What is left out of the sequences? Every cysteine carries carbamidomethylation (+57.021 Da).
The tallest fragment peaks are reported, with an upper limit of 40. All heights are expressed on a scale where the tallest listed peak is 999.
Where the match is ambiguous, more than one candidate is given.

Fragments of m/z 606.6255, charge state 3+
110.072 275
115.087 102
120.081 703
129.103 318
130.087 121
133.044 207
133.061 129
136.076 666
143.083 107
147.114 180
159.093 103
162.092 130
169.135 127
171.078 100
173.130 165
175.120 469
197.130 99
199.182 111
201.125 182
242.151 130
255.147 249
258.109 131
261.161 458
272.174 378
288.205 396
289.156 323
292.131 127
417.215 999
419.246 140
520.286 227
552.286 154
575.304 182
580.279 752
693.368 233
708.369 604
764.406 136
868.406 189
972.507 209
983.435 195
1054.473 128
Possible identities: {"[Delta:H(2)C(2)]-VYQYLAADCTSTFPR": "90%"}
Intensity explained: 72%; Bonds covered: 12 of 14; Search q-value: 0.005; From protein: Laminin subunit beta-3 (LAMB3, Q13751); Organism: Homo sapiens; Measured neutral mass: 1816.855 Da; Residues the ladder does not order: V1-Y2, T10-S11
Peak assignments:
m/z 175.120: y1
m/z 272.174: y2
m/z 419.246: y3
m/z 520.286: y4
m/z 708.369: y6
m/z 868.406: y7
m/z 983.435: y8
m/z 1054.473: y9
m/z 289.156: b2
m/z 417.215: b3
m/z 580.279: b4
m/z 693.368: b5
m/z 764.406: b6
m/z 255.147: y2-NH3
m/z 261.161: a2
m/z 552.286: a4
m/z 115.087: internal AA-CO
m/z 143.083: internal AA
m/z 258.109: internal AAD
m/z 292.131: internal YQ
m/z 120.081: Imm-F
m/z 133.044: Imm-C(cam)
m/z 136.076: Imm-Y

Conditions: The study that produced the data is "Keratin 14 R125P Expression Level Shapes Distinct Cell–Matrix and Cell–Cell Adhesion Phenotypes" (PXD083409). Biological source: Homo sapiens. The sample: material: integrin adhesion complexes from keratinocytes; time: 72 h culture; extract: DTBP-crosslinked integrin adhesion complex isolation, in-gel trypsin digestion. The proteins had been digested by trypsin. Run on Q Exactive HF.